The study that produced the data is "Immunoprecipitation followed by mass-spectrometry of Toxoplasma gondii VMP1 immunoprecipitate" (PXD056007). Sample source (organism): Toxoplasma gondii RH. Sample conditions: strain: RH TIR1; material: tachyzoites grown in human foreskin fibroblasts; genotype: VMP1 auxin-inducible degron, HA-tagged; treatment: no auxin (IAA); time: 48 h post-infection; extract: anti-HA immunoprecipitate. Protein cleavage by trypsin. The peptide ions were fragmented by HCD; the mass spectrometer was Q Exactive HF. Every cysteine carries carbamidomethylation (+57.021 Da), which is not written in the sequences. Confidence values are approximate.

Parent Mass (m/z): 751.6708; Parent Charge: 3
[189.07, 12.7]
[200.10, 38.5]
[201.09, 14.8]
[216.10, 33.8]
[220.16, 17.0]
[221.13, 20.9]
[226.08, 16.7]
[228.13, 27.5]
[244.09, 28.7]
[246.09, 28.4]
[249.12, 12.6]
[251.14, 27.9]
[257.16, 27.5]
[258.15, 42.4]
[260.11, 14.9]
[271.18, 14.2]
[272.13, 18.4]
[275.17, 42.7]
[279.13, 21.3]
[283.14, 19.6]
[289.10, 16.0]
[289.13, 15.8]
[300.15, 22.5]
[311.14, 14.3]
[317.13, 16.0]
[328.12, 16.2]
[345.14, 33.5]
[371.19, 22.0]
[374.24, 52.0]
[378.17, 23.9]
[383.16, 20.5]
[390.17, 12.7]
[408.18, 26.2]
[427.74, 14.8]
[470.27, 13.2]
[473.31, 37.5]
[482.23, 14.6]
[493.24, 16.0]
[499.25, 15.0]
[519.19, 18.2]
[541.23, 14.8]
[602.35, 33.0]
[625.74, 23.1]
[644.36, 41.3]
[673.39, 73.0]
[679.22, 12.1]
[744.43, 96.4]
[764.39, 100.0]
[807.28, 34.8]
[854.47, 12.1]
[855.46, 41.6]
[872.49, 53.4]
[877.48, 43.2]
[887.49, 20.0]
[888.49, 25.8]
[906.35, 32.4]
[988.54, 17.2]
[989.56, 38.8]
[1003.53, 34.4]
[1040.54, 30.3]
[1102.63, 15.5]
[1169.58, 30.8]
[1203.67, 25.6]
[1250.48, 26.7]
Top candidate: MGGASDCQVTNEMQAAEVVQK 99%
Mods: only the fixed ones
Monoisotopic mass: 2251.9872 Da
Precursor error: +1.5 ppm
Backbone bonds with an ion: 15 of 20
Protein: Rhoptry kinase family protein ROP39 (BN1205_072800, V4Z9F7)
Position in protein: 286-306
Taxon: Toxoplasma gondii
Neutral mass: 2251.991 Da
Fragment annotation: 189.07 b2+ | 200.10 int QA | 201.09 int AE | 216.10 int TN | 226.08 int NE-H2O | 228.13 int QV | 244.09 int NE | 246.09 b3+ | 257.16 y2-H2O+ | 258.15 y2-NH3+ | 260.11 int MQ | 272.13 int AAE | 275.17 y2+ | 289.10 int CQ | 289.13 a4+ | 300.15 int AEV | 317.13 b4+ | 345.14 int TNE | 371.19 int AAEV | 374.24 y3+ | 427.74 y8-H2O++ | 473.31 y4+ | 519.19 b6+ | 602.35 y5+ | 673.39 y6+ | 679.22 b7+ | 744.43 y7+ | 807.28 b8+ | 854.47 y8-H2O+ | 855.46 y8-NH3+ | 872.49 y8+ | 906.35 b9+ | 1003.53 y9+ | 1250.48 b12+